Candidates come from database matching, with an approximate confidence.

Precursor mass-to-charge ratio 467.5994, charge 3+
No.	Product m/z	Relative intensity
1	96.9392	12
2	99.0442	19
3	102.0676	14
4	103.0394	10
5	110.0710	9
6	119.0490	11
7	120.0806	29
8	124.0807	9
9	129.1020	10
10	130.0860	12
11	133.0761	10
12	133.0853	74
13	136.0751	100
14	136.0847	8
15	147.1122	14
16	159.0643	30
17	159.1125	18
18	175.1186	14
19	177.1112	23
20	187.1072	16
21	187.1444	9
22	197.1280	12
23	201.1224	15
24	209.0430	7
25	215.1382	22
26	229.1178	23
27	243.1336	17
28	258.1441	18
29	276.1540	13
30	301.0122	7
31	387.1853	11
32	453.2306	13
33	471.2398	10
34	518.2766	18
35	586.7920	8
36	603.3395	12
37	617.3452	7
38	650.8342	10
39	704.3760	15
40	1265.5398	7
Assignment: EIIDLLSVLEEK
Estimated probability: 99%
Chemical formula: C63H109N13O22; Theoretical neutral mass: 1399.7810 Da; Bond coverage: 7 of 11; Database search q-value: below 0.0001; Protein match: DUF1844 domain-containing protein (NITMOv2_1111, A0A0K2GAC3); Taxon: Nitrospira moscoviensis; Neutral mass: 1399.776 Da
Ion assignments:
ion	m/z
y1	147.1122
y2	276.1540
y4	518.2766
y5	617.3452
y6	704.3760
b2	243.1336
b4	471.2398
y1-18	129.1020
y1-17	130.0860
y2-18	258.1441
y3-18	387.1853
b4-18	453.2306
a2	215.1382

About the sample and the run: Derived from Nitrospira moscoviensis. The sample: run type: fraction series; strain: M-1; genome: NZ_CP011801.1; material: cells; medium: NOB mineral salts medium with nitrite; setting: membrane bioreactor, steady state; extract: soluble protein fraction, high pH reversed-phase fractionated; fraction: high pH fraction 8. For digestion, trypsin was used. The experiment used Q Exactive as its mass spectrometer.